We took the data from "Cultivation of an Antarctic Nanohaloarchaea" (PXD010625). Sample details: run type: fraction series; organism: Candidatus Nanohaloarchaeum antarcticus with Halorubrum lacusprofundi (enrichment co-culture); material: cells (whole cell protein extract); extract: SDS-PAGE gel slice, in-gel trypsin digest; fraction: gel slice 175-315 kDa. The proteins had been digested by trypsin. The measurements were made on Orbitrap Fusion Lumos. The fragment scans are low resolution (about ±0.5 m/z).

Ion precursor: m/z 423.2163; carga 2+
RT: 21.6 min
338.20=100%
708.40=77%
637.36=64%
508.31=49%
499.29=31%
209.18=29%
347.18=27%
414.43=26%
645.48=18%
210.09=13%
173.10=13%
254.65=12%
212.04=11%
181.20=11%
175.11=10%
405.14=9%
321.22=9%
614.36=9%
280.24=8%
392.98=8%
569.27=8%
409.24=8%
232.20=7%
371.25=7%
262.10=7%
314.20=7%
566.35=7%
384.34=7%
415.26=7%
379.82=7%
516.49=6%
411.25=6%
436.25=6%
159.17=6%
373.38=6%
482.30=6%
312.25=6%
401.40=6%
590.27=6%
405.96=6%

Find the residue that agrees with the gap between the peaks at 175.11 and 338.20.
The step is 163.09; tyrosine (Y) has residue mass 163.06 and matches it.

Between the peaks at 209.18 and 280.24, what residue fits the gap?
Gap: 71.06 | Match: alanine (A) | Residue mass: 71.04

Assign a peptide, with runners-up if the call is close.
HAAIDYR
Probability: 99%

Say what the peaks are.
{"y1": 175.11, "a2": 181.20, "b2": 209.18, "b5++": 254.65, "b3-H2O": 262.10, "b3": 280.24, "y2-NH3": 321.22, "y2": 338.20, "prec-H2O++": 414.43, "y3-NH3": 436.25, "b5": 508.31, "y4": 566.35, "y5": 637.36, "y6": 708.40}

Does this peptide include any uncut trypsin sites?
No missed sites.

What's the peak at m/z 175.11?
The peak at m/z 175.11 comes from y1, that is, the last residue (R), charge 1+.

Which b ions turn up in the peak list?
b2, b3 and b5.

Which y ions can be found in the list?
y1, y2, y4, y5 and y6.